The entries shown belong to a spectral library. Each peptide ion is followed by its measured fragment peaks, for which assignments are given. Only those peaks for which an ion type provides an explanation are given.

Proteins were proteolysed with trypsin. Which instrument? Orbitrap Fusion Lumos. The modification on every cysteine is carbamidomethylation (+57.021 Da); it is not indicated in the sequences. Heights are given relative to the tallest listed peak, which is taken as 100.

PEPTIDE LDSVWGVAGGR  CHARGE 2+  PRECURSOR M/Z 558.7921
159.092 [15] (imm(W))
175.119 [26] (y1)
201.123 [20] (a2)
228.134 [10] (int(GVA))
229.118 [31] (b2)
232.141 [15] (y2)
298.140 [32] (b3-H2O)
316.151 [22] (b3)
360.199 [17] (y4)
459.267 [8] (y5)
516.290 [60] (y6)
702.369 [100] (y7)
801.438 [9] (y8)
1003.499 [13] (y10)
Conf.: firm, 99%

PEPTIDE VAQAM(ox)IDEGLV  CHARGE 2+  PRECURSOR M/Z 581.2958
118.086 [100] (y1)
143.118 [37] (a2)
171.113 [34] (b2)
213.160 [17] (y2-H2O)
231.170 [22] (y2)
299.173 [24] (b3)
302.099 [28] (int(DEG))
347.139 [15] (int(QAM(ox)))
370.210 [19] (b4)
418.178 [13] (int(AQAM(ox)))
447.194 [13] (int(AM(ox)ID))
517.246 [45] (b5)
630.331 [29] (b6)
745.360 [33] (b7)
913.415 [17] (b9-H2O)
931.426 [59] (b9)
Conf.: firm, 99%

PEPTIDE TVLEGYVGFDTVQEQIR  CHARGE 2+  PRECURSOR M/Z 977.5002
173.128 [32] (a2)
175.118 [16] (y1)
185.164 [8] (int(VL-CO))
193.096 [4] (int(GY-CO))
201.123 [35] (b2)
213.159 [8] (int(VL))
215.138 [7] (int(LE-CO))
221.092 [3] (int(GY))
243.133 [15] (int(LE))
288.203 [6] (y2)
296.197 [3] (b3-H2O)
300.155 [12] (int(LEG))
314.207 [9] (b3)
350.134 [8] (int(EGY))
416.261 [8] (y3)
482.259 [7] (b5-H2O)
500.272 [3] (b5)
545.304 [8] (y4)
645.324 [6] (b6-H2O)
656.328 [4] (y5-NH3)
673.361 [11] (y5)
772.428 [7] (y6)
873.478 [32] (y7)
988.505 [22] (y8)
1135.570 [18] (y9)
1174.572 [5] (y10-H2O)
1175.558 [6] (y10-NH3)
1192.595 [100] (y10)
1274.642 [3] (y11-NH3)
1291.665 [45] (y11)
1454.721 [11] (y12)
1511.746 [29] (y13)
1640.791 [11] (y14)
1753.859 [6] (y15)
Conf.: firm, 99%